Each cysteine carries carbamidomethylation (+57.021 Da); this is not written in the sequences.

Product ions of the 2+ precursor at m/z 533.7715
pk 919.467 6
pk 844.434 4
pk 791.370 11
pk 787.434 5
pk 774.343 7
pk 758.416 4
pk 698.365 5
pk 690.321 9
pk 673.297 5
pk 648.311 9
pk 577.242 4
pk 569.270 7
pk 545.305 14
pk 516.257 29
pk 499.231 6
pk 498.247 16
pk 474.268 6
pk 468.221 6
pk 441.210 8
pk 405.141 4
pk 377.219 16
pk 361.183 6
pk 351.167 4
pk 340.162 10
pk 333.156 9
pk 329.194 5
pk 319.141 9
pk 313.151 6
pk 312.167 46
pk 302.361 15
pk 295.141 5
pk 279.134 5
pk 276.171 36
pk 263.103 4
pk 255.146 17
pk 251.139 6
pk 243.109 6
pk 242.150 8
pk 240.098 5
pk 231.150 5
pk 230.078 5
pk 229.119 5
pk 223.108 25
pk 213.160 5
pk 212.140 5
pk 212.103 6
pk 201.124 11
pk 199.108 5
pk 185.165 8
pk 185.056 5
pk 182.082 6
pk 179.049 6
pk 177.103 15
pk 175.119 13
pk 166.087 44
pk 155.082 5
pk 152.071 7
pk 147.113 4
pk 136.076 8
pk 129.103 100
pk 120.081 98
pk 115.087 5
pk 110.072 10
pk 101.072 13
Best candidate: FKTPNQQGF - 0.99
PTMs: none; Elemental formula: C49H71N13O14; Share of listed intensity explained: 41%; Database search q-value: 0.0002; Taxon: Legionella pneumophila; Precursor neutral mass: 1065.528 Da; Specificity: one end was not made by the enzyme; Order not shown by the fragments: N5-Q6
Fragment assignments:
166.087,y1
223.108,y2
351.167,y3
690.321,y6
791.370,y7
919.467,y8
276.171,b2
377.219,b3
474.268,b4
844.434,b7
333.156,y3-H2O
673.297,y6-NH3
774.343,y7-NH3
698.365,b6-H2O
295.141,internal-TPN-H2O
313.151,internal-TPN
340.162,internal-PNQ
441.210,internal-TPNQ
468.221,internal-PNQQ
101.072,imm. Q
120.081,imm. F

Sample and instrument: Material from Legionella pneumophila was analysed. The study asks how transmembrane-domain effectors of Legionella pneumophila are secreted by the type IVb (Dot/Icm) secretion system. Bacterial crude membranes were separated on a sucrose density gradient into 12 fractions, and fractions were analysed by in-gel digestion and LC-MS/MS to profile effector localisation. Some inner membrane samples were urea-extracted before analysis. The enzyme used for digestion was trypsin. Instrument and fragmentation method: Q Exactive, HCD.